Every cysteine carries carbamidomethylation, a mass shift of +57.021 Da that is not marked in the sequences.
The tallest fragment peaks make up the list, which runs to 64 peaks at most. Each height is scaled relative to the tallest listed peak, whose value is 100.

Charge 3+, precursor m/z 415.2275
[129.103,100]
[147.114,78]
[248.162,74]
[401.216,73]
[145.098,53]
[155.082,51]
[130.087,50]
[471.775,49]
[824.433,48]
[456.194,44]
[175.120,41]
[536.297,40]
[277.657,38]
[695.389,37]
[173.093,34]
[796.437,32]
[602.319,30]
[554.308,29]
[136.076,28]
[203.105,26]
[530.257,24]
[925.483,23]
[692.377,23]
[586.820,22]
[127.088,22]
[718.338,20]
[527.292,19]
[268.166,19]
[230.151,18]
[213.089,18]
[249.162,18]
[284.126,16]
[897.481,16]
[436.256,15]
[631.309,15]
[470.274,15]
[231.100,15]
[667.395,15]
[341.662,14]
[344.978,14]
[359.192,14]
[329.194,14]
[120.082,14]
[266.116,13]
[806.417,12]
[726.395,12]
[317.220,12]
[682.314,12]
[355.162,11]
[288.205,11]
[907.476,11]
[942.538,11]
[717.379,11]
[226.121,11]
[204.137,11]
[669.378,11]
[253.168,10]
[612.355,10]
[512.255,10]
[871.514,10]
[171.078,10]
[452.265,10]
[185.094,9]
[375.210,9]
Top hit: ATEALRPGAETK, 99%
PTMs: none
Chemical formula: C52H90N16O19
Theoretical neutral mass: 1242.6568 Da
Error: +3.1 ppm
Stretches of unproven order: L5-R6, P7-G8, A9-E10
Assigned peaks: 129.10: y(1)-H2O | 130.09: y(1)-NH3 | 145.10: a(2) | 147.11: y(1) | 155.08: b(2)-H2O | 173.09: b(2) | 226.12: PGA internal | 230.15: y(2)-H2O | 248.16: y(2) | 284.13: b(3)-H2O | 355.16: b(4)-H2O | 359.19: y(3)-H2O | 436.26: y(8)^2+ | 470.27: EALR internal | 471.78: y(9)^2+ | 527.29: y(10)-H2O^2+ | 536.30: y(10)^2+ | 586.82: y(11)^2+ | 602.32: y(6) | 796.44: b(8) | 942.54: y(9)

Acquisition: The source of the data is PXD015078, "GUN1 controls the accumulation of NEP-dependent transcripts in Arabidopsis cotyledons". Taxonomy: Arabidopsis thaliana. Recorded for this sample: strain: Col-0; genotype: wild type; material: seedlings (cotyledons); treatment: lincomycin; time: 6 days after sowing; extract: soluble protein fraction. Digestion of the proteins employed trypsin. These spectra were measured on Q Exactive.